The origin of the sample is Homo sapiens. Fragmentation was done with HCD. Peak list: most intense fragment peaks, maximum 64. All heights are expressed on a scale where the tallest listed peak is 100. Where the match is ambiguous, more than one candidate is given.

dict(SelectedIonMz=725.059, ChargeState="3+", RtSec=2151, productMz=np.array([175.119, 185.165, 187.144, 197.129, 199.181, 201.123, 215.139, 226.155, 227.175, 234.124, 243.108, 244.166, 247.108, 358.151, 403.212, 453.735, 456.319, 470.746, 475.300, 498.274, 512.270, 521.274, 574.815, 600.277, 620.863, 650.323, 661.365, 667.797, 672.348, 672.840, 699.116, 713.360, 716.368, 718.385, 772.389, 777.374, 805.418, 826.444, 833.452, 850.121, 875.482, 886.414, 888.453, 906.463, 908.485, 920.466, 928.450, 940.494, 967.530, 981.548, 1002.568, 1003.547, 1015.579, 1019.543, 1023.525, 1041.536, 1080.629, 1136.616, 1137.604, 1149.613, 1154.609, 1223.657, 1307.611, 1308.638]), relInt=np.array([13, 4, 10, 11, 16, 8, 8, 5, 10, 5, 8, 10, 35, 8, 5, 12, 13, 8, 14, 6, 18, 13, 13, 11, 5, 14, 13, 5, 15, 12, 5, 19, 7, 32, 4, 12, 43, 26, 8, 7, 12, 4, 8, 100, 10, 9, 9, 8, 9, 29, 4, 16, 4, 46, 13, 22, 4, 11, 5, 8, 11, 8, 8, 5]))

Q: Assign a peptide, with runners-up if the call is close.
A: YGHELLINTLITSGADTAKR
Match confidence: high
Not ruled out: none close

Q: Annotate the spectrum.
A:
- 906.463: y(9)
- 1019.543: y(10)
- 805.418: y(8)
- 718.385: y(7)
- 826.444: b(7)
- 1041.536: b(9)
- 713.360: b(6)
- 512.270: b(9)-H2O^2
- 199.181: int. LL-CO
- 475.300: y(4)
- 1023.525: b(9)-H2O
- 521.274: b(9)^2
- 175.119: y(1)
- 661.365: y(6)
- 453.735: y(9)^2
- 600.277: b(5)
- 1154.609: b(10)
- 1136.616: b(10)-H2O
- 197.129: int. TL-H2O
- 187.144: int. TL-CO
- 227.175: int. LL
- 940.494: b(8)
- 215.139: int. TL
- 358.151: b(3)
- 470.746: b(8)^2
- 888.453: y(9)-H2O
- 403.212: y(8)^2
- 1137.604: b(10)-NH3

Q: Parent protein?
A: Serine/threonine-protein phosphatase 6 regulatory ankyrin repeat subunit A (ANKRD28, O15084), residues 349 to 368.